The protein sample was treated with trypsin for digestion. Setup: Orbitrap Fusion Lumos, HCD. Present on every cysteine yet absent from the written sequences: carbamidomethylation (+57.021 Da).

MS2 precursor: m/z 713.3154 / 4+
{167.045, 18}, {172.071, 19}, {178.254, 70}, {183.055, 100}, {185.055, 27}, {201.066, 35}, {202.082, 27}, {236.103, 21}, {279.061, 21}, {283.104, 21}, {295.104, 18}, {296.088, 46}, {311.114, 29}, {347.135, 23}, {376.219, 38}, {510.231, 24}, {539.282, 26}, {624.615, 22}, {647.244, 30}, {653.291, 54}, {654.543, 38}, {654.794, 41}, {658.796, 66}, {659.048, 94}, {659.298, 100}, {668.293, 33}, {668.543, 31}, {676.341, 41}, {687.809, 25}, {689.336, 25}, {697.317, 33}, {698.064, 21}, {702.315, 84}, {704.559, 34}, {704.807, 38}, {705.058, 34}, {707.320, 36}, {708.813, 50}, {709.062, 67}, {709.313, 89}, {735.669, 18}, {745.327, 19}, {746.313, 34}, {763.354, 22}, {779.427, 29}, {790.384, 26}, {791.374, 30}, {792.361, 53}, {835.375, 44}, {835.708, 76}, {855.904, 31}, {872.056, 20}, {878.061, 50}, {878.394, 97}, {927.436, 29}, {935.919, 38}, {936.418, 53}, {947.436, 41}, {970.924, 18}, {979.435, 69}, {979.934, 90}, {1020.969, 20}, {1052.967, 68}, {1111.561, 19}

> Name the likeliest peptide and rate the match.
- W[+31.9898]QEGNVFSCSVM[+15.9949]HEALHNHYTQK: 0.85
- something unlisted: 0.15

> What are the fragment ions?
{"y22(4+) iso2": 659.30, "y22(3+) iso1": 878.39, "y22(4+) iso1": 659.05, "y16(2+) iso1": 979.93, "prec-NH3(4+) iso1": 709.31, "y17(3+)": 702.32, "y21(3+) iso1": 835.71, "y16(2+)": 979.44, "y17(2+)": 1052.97, "prec-NH3(4+)": 709.06, "y22(4+)": 658.80, "y16(3+)": 653.29, "y15(2+) iso1": 936.42, "y20(3+)": 792.36, "y22(3+)": 878.06, "prec-H2O(4+)": 708.81, "y21(3+)": 835.38, "y16-CH4SO(2+)": 947.44, "y5": 676.34, "y3": 376.22, "y15(2+)": 935.92, "b6": 746.31, "prec-CH4SO(4+)": 697.32, "y14(2+)": 855.90, "b5": 647.24, "y7": 927.44, "y6": 790.38, "y4": 539.28, "y11(2+)": 689.34, "b2": 347.14, "y17-CH4SO(2+)": 1020.97, "y9": 1111.56, "y16-NH3(2+)": 970.92}